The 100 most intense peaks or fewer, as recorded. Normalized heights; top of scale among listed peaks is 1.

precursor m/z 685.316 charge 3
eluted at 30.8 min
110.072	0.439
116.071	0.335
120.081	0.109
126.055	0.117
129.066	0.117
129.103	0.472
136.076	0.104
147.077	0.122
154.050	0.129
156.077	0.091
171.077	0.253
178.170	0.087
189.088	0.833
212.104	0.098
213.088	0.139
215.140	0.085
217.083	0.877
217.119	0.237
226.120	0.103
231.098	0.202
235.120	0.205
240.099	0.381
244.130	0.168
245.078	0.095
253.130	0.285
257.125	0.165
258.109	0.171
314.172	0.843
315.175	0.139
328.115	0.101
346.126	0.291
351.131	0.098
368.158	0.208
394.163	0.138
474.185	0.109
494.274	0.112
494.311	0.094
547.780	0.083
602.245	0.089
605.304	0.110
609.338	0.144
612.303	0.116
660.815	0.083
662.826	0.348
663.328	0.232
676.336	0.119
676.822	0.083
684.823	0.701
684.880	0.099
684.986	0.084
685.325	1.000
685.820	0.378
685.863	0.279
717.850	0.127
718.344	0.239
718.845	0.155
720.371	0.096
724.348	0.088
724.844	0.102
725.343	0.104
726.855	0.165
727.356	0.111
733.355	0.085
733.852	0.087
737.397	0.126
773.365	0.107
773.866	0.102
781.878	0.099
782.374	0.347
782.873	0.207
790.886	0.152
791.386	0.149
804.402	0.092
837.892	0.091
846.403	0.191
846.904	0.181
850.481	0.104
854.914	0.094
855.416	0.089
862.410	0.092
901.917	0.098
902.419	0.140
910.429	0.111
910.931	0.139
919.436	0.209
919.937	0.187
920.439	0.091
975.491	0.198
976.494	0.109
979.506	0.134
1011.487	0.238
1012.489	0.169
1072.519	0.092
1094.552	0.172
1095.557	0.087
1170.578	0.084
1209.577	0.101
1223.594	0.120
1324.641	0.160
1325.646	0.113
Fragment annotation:
110.072,imm H
116.071,y1+
189.088,a2+
213.088,internal-TE-H2O
217.083,b2+
231.098,internal-TE
235.120,y2-H2O+
240.099,internal-EQ-H2O
244.130,internal-DK
245.078,internal-ED
253.130,y2+
257.125,internal-QQ
258.109,internal-EQ
328.115,b3-H2O+
346.126,b3+
474.185,b4+
494.274,internal-DKIH
494.311,y4+
547.780,y9++
602.245,b5+
609.338,y5+
612.303,y10++
662.826,y11++
663.328,y11++ 13C
717.850,y12-H2O++
718.344,y12-NH3++
718.845,y12-NH3++ 13C
720.371,y6-NH3+
726.855,y12++
727.356,y12++ 13C
737.397,y6+
781.878,y13-H2O++
782.374,y13-NH3++
782.873,y13-NH3++ 13C
790.886,y13++
791.386,y13++ 13C
846.403,y14-NH3++
846.904,y14-NH3++ 13C
850.481,y7+
854.914,y14++
855.416,y14++ 13C
910.429,y15-H2O++
910.931,y15-NH3++
919.436,y15++
919.937,y15++ 13C
920.439,y15++ 13C2
1094.552,y9+
1095.557,y9+ 13C
1223.594,y10+
1324.641,y11+
1325.646,y11+ 13C
Suggested sequence: SEEQQQTEDELQDKIHP
Certainty: 99%
Mods: none; Molecular formula: C84H132N24O36; Calculated monoisotopic mass: 2052.9236 Da; Intensity explained: 53%; Bond coverage: 13 of 16; Source protein: Beta-casein (CSN2, P02666); Measured neutral mass: 2052.926 Da; Residues whose order the peaks leave open: S1-E2, D9-E10, K14-I15

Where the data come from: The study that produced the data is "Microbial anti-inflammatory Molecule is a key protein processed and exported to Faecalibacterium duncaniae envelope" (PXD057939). Organism: Faecalibacterium duncaniae. No protease was used to prepare these peptides. Instrument used: Orbitrap Fusion Lumos. Fragmentation used: HCD.